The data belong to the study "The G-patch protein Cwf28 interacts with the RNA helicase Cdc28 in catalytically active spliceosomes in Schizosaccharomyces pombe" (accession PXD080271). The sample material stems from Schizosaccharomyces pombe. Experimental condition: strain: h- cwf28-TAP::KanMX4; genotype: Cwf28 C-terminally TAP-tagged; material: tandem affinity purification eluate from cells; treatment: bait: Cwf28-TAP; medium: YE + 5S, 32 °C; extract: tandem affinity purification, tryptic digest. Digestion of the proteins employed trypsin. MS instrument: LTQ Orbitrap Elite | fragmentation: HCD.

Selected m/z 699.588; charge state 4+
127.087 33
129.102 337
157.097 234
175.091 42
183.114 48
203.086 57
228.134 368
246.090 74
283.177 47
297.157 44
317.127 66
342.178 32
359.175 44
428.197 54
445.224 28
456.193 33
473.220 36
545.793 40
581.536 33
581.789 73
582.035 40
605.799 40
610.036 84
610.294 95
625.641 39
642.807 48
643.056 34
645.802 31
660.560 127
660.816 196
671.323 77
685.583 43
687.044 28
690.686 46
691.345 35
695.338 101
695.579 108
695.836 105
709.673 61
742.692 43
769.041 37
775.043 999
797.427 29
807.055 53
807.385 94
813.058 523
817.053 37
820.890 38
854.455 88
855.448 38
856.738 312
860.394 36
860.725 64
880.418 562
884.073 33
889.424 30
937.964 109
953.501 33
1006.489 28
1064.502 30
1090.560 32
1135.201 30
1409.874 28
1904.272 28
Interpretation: GVAMNPVDHPHGGGNHQHVGHSTTVPR
P(correct): 99%
Mods: none
Calculated monoisotopic mass: 2794.3219 Da
Intensity explained: 75%
Cleavages seen: 12 of 26
Observed mass: 2794.323 Da
Residues the ladder does not order: G1-V2, H11-Q17, H18-V19, H21-R27
Peak identities: 129.102 a2, 157.097 b2, 175.091 internal-AM-CO, 203.086 internal-AM, 228.134 b3, 246.090 internal-MN, 317.127 internal-AMN, 359.175 b4, 445.224 a5, 456.193 b5-NH3, 473.220 b5, 545.793 y10++, 625.641 y18+++, 642.807 y24++++, 643.056 y24++++ isotope, 660.560 y25++++, 660.816 y25++++ isotope, 671.323 y19+++, 695.338 p-NH3++++, 709.673 y20+++, 742.692 y21+++, 775.043 y22+++, 797.427 y7, 813.058 y23+++, 854.455 y8, 856.738 y24+++, 880.418 y25+++, 889.424 y17++, 937.964 y18++, 1006.489 y19++, 1090.560 y10